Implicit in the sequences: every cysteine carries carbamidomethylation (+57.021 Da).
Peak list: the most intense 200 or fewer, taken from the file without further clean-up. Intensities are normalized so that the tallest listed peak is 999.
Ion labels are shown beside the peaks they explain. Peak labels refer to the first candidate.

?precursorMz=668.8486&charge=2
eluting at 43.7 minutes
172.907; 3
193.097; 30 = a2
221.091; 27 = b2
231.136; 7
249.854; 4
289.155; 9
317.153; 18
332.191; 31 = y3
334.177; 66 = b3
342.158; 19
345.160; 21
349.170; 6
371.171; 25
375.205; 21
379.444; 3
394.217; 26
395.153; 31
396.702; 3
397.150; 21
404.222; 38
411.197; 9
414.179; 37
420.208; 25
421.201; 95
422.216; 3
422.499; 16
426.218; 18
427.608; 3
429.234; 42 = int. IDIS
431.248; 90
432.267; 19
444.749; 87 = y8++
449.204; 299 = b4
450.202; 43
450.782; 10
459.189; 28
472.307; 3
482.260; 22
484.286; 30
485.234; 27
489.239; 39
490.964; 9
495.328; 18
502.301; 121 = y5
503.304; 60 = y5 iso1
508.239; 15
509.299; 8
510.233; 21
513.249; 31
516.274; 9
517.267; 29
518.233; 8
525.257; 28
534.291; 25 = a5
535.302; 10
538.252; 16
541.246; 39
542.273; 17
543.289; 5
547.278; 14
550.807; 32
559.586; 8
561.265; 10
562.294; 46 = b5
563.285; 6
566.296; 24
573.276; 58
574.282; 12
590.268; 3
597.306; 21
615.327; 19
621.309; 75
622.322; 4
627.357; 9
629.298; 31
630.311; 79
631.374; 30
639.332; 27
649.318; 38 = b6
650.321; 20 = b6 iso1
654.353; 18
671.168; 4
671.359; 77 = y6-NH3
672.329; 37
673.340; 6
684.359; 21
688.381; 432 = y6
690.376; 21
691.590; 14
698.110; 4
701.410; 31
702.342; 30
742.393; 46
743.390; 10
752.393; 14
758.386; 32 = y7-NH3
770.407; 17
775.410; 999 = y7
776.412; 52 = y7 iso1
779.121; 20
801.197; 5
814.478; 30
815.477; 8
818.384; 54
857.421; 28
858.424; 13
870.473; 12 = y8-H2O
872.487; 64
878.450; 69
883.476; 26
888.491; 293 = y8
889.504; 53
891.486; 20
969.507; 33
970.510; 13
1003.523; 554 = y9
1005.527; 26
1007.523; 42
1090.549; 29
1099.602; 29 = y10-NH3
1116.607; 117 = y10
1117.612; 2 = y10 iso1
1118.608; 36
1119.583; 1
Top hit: GYIDISWAVNAK (99%)
Molecular formula: C62H93N15O18 | Precursor mass error: +0.3 ppm | Backbone bonds with an ion: 7 of 11 | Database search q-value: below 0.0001 | Source protein: Type IV secretion system putative lipoprotein virB7 (SAMN05444388_10113, A0A1M5FMN5) | Protein positions: 467-478 | Taxon: Flavobacterium johnsoniae | Precursor neutral mass: 1335.683 Da | Order not fixed by the main ion series: G1-Y2, A8-V9, N10-K12

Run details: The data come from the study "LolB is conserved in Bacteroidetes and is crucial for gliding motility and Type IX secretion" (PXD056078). The sample derives from Flavobacterium johnsoniae. Proteolysis was carried out with trypsin. Measured on timsTOF Pro.